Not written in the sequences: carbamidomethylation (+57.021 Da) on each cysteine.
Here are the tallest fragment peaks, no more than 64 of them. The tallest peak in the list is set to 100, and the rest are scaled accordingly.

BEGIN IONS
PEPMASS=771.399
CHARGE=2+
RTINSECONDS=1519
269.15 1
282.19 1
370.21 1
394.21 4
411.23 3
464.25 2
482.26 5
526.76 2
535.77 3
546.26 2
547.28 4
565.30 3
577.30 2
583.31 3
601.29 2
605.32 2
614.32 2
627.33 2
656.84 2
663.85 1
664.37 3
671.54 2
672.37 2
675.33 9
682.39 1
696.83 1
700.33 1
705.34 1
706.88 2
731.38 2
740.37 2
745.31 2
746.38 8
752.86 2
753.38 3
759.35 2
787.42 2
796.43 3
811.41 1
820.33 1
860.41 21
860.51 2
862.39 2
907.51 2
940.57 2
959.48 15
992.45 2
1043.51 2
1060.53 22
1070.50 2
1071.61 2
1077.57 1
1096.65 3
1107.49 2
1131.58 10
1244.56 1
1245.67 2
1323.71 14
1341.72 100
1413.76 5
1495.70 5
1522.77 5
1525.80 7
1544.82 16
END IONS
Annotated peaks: y12 at 1341.72, y9 at 1060.53, y7 at 860.41, y8 at 959.48, y12-H2O at 1323.71, y10 at 1131.58, y5 at 675.33, y6 at 746.38, b5 at 482.26, b8 at 796.43, b6-H2O at 565.30, b7-H2O at 664.37, b6 at 583.31, b4 at 411.23, y13++ at 706.88, y11-NH3++ at 614.32, y9-NH3 at 1043.51, b5-H2O at 464.25, b7 at 682.39
Putative peptide: EAPLATVNAEEIER
P(correct): 0.99
Modifications: none; Theoretical neutral mass: 1540.7733 Da; Bond coverage: 8 of 13; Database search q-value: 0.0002; Stretches of unproven order: P3-L4, E10-R14

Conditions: Organism: Phytophthora nicotianae. The digesting enzyme was trypsin. Recorded on timsTOF Pro.